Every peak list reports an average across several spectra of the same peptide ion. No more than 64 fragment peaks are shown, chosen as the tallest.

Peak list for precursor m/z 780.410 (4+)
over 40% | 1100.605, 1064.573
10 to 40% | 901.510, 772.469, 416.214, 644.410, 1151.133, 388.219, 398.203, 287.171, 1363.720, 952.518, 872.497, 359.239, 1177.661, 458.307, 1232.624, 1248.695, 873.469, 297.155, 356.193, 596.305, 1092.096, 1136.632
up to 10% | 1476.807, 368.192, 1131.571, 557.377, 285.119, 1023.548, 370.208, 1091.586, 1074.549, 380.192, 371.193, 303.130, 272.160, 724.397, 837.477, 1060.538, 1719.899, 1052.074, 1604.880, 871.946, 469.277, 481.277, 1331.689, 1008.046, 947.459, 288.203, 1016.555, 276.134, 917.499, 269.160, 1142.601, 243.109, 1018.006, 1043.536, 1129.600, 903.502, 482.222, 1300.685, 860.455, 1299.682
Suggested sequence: M[Oxidation]NNKGSGLTPAQALDKLDALYEQSVVALR
Confidence in the match: very strong
Modifications: oxidation on M1
Chemical formula: C134H224N38O45S
Intensity explained: 64%
Protein match: AMP nucleosidase (amn, P0AE12)
Protein positions: 1-29
Stretches of unproven order: M1-L8, A13-D15, L28-R29
Fragment matches: int(GLT) 272.160, y2 288.203, int(PAQ) 297.155, y3 359.239, int(PAQA) 368.192, int(TPAQ) 398.203, y4 458.307, int(PAQAL) 481.277, y5 557.377, int(PAQALD) 596.305, y6 644.410, y7 772.469, y8 901.510, y17^2 952.518, y18-NH3^2 1008.046, y18^2 1016.555, y19^2 1052.074, y9 1064.573, y20-H2O^2 1091.586, y20-NH3^2 1092.096, y20^2 1100.605, y21-NH3^2 1142.601, y21^2 1151.133, y10 1177.661, y11 1248.695, y25-NH3^2 1299.682, y12 1363.720, y13 1476.807, y14 1604.880

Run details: Derived from Escherichia coli. How were the ions fragmented? By HCD.